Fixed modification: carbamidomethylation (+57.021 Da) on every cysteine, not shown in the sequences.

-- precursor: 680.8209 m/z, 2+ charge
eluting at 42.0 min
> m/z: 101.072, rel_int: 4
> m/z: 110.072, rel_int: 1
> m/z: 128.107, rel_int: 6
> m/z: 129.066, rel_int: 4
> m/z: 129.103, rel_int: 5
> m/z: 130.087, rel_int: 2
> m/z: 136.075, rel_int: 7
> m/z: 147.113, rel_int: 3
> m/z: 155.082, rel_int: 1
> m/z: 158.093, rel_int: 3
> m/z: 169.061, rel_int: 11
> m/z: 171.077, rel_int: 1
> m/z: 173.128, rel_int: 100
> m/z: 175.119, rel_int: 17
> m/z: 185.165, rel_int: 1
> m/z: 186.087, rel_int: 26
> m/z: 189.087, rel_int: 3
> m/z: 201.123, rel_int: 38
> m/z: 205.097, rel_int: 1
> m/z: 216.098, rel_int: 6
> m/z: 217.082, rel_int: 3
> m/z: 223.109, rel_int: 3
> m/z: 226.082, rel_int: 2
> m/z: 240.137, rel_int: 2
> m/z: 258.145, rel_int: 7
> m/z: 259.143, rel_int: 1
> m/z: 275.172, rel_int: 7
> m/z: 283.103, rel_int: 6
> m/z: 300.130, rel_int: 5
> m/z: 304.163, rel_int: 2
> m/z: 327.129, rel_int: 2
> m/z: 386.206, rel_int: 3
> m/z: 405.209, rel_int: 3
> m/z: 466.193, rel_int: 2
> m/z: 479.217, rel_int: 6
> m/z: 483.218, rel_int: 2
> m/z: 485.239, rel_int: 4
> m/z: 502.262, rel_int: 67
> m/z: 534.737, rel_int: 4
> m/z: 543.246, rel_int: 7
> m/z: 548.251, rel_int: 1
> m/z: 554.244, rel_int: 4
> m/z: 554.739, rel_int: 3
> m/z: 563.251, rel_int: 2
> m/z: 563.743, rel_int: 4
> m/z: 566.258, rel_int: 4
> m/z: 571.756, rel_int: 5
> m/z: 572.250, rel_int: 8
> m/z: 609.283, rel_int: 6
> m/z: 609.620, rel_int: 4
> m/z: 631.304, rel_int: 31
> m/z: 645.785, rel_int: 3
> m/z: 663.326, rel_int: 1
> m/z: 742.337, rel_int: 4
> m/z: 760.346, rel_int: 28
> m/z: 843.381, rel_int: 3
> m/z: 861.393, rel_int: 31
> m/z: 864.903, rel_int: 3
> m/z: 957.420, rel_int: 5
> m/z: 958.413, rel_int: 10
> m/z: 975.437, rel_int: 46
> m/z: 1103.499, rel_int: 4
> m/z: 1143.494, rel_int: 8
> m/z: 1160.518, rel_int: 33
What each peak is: y1 +R (175.119), y2 +E (304.163), y3 +T (405.209), y4 +P (502.262), y5 +E (631.304), y6 +E (760.346), y7 +T (861.393), y8 +N (975.437), y9 +Q (1103.499), y10 +G (1160.518), b2 +SI (201.123), b3 +G (258.145), b4 +Q (386.206), y1-NH3 (158.093), y4-NH3 (485.239), y6-H2O (742.337), y7-H2O (843.381), y8-H2O (957.420), y8-NH3 (958.413), y8-H2O 2+ (479.217), y9-H2O 2+ (543.246), y10-NH3 (1143.494), y10-H2O 2+ (571.756), y10-NH3 2+ (572.250), b3-H2O (240.137), b5-NH3 (483.218), a2 (173.128), internal GQ (186.087), internal NT (216.098), internal GQN (300.130), immonium Q (101.072)
Rank 1: SIGQNTEEPTER (almost certain, 99%)
Elemental formula: C54H89N17O24
Matched intensity: 82%
Protein: Rho guanine nucleotide exchange factor 1 (ARHGEF1, Q92888)
Location: 574-585
Residues whose order the peaks leave open: S1-I2

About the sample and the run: Source species: Homo sapiens. Sample details: material: peripheral blood mononuclear cell nuclear extract; treatment: none (nuclear proteome); extract: nuclear extract, FASP digest; method: label-free, UPS2 spike-in. These are HCD spectra.